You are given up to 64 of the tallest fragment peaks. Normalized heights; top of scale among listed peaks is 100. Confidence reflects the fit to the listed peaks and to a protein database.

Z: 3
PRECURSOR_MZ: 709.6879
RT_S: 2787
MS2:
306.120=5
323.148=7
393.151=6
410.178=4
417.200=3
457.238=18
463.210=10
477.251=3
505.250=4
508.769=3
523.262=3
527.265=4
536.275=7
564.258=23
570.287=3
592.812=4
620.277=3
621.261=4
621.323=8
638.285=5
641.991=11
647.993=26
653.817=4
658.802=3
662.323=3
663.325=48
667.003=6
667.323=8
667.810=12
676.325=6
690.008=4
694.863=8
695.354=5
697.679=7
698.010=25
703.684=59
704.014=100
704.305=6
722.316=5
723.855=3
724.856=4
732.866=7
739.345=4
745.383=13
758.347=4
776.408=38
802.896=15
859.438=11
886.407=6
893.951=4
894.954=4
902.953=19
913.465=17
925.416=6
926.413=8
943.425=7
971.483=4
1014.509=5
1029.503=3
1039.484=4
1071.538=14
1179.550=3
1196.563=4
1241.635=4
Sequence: no peptide assigned
Neutral mass: 2126.042 Da

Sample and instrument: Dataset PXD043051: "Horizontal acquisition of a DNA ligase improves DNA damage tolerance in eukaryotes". Origin (species): Adineta vaga. Digestion of the proteins employed trypsin. Measurements were performed with timsTOF Pro as the instrument.